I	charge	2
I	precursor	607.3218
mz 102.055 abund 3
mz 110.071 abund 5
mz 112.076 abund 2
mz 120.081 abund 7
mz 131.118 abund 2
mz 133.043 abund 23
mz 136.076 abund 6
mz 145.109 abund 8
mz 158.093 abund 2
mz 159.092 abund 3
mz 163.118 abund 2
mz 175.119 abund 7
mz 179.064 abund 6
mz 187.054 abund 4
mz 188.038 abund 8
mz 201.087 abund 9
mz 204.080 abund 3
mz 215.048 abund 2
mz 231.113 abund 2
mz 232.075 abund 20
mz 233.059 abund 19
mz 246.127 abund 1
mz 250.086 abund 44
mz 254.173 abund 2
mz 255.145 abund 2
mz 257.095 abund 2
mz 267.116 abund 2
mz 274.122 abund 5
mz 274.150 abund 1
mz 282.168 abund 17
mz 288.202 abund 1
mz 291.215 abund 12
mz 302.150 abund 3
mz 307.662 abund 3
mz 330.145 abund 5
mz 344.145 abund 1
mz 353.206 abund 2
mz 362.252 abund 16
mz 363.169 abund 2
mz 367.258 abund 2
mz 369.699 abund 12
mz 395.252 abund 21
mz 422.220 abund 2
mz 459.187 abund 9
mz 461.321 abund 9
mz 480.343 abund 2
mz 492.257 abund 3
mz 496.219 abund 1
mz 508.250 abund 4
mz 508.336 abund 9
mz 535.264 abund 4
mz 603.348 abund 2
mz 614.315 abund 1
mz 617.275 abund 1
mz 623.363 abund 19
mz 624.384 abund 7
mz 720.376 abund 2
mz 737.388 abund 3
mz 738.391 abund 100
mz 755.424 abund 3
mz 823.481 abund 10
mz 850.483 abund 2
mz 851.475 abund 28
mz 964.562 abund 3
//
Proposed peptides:
#1 [iTRAQ4plex]-HILDDIIC[Carbamidomethyl]A (99%)
Calculated mass: 1212.6294 Da
Precursor error: -0.3 ppm
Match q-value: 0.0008
Protein match: Sperm acrosome-associated protein 5 (Spaca5, A2AE20)
Position in protein: 107-115
Peptide ends: one end was not made by the enzyme
Annotated peaks:
| m/z | ion |
|---|---|
| 110.071 | imm H |
| 133.043 | imm C(cam) |
| 145.109 | whole tag |
| 232.075 | y2-18 |
| 246.127 | IC[Carbamidomethyl]-28 internal |
| 250.086 | y2 |
| 254.173 | a1 |
| 274.122 | IC[Carbamidomethyl] internal |
| 282.168 | b1 |
| 344.145 | LDD internal |
| 363.169 | y3 |
| 367.258 | a2 |
| 369.699 | b5^2+ |
| 395.252 | b2 |
| 480.343 | a3 |
| 508.336 | b3 |
| 623.363 | b4 |
| 720.376 | b5-18 |
| 738.391 | b5 |
| 823.481 | a6 |
| 851.475 | b6 |
| 964.562 | b7 |

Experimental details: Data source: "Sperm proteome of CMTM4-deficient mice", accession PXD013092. Sample origin: Mus musculus. Proteolysis: trypsin. For these measurements the instrument was Q Exactive.